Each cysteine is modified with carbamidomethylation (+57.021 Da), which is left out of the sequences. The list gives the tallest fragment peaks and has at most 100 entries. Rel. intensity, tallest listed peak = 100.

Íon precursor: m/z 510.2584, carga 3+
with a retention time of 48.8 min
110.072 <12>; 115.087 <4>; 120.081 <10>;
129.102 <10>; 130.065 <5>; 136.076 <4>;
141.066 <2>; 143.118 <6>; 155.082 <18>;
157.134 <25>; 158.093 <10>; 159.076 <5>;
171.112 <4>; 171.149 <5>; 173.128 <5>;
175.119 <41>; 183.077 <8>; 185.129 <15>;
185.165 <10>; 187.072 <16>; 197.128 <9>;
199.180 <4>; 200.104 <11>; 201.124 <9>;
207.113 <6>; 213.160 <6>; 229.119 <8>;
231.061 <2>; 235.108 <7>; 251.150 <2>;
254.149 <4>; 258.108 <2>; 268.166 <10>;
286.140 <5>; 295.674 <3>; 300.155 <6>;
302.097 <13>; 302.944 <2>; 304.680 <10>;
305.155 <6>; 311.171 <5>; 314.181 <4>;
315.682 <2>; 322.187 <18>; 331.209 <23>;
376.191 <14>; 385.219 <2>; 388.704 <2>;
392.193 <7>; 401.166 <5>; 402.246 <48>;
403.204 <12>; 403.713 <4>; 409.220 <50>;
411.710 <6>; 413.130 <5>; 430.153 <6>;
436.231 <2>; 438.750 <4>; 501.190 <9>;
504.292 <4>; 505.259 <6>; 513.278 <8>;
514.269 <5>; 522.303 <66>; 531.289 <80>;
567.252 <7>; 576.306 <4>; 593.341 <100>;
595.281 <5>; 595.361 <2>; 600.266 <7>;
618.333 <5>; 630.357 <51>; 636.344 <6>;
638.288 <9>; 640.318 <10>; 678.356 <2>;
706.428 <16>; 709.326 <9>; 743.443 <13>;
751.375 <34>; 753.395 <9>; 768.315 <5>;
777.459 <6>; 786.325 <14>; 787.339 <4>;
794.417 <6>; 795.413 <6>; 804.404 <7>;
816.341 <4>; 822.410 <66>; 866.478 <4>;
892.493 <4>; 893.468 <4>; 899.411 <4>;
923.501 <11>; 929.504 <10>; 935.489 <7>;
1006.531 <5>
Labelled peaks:
175.12  y1 +R
331.21  y3 +GV
402.25  y4 +A
531.29  y5 +E
630.36  y6 +V
315.68  y6++
743.44  y7 +L
929.50  y9 +GE
200.10  b2 +AQ
430.15  b4 +DD
501.19  b5 +A
600.27  b6 +V
786.33  b8 +GE
899.41  b9 +L
158.09  y1-NH3
314.18  y3-NH3
385.22  y4-NH3
513.28  y5-H2O
183.08  b2-NH3
413.13  b4-NH3
768.32  b8-H2O
258.11  internal-EAG
286.14  internal-DAV
300.16  internal-GEL
302.10  internal-DDA
401.17  internal-DDAV
Interpretation: AQDDAVGELVEAGVR
P(correct): 0.99
Molecular formula: C63H105N19O25
Precursor mass error: +0.3 ppm
Explained intensity: 33%
Bond coverage: 10 of 14
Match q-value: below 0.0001
Protein match: Uncharacterized protein (FRAAL5860, Q0RDH7)
Residues: 253-267
Species: Frankia alni
Precursor neutral mass: 1527.753 Da
Order not shown by the fragments: A1-Q2, G7-E8, G13-V14
Likely also present: LAHGGSIDALALSFR, 3+, precursor 509.95. Ions: b2 185.13, b3 322.19, y3 409.22, b5 436.23, y4 522.30, y5 593.34, b7 636.34, y6 706.43, b8 751.38, y7 777.46, b9 822.41, y8 892.49, b10 935.49, b11 1006.53

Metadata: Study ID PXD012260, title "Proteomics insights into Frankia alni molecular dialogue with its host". The sample was taken from Frankia alni ACN14a. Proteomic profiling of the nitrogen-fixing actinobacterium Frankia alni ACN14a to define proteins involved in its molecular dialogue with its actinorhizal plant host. Experimental condition: strain: ACN14a. Proteins were cut into peptides with trypsin. What were the spectra measured on? Q Exactive.